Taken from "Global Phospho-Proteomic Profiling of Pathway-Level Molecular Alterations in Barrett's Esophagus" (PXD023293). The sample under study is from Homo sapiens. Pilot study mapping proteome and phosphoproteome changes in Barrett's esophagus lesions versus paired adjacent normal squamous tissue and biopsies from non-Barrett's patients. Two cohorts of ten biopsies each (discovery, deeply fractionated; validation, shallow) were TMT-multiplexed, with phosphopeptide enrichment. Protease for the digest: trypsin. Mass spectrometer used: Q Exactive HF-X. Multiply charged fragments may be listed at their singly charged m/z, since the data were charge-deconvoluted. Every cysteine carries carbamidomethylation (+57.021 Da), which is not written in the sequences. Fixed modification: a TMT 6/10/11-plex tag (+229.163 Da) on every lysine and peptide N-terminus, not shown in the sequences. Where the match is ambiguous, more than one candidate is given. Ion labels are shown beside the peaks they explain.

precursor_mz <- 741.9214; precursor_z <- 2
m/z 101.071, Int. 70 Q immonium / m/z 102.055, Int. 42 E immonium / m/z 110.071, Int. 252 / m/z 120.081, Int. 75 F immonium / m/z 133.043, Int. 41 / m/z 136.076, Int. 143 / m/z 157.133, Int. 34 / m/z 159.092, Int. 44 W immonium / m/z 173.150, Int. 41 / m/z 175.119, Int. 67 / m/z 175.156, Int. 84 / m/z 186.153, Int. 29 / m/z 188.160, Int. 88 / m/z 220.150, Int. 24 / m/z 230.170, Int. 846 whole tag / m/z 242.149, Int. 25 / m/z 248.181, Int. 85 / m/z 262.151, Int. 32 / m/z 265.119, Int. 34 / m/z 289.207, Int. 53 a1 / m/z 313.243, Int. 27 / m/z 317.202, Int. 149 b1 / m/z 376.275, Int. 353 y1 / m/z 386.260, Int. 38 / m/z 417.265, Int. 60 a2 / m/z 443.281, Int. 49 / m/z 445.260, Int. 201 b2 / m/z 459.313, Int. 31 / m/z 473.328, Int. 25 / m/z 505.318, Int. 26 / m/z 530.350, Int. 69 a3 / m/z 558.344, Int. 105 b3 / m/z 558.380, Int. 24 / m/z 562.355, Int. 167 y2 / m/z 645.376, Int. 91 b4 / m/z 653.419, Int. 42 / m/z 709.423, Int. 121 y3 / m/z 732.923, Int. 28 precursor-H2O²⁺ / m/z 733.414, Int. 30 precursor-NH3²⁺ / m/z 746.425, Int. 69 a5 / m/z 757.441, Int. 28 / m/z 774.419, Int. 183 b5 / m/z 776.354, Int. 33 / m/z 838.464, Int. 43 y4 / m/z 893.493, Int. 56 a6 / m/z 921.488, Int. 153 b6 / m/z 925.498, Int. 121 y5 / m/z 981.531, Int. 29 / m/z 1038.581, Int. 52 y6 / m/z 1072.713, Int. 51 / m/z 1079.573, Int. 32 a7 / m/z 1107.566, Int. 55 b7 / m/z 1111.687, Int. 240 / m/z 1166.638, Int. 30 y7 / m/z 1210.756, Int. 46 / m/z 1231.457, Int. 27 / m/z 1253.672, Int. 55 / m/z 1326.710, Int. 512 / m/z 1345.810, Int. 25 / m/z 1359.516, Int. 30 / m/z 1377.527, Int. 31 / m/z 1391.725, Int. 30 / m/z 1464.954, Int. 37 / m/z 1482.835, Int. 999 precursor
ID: SQLSEFWK
Certainty: very high, 99%
Also possible: n/a
Mods: only the fixed ones; Formula: C64[13C]8H109N13[15N]2O18; Monoisotopic mass: 1481.8284 Da; Error: -0.1 ppm; Explained intensity: 64%; From protein: Cathepsin E (CTSE, P14091); Location: 40-47; Species: Homo sapiens; Order not fixed by the main ion series: none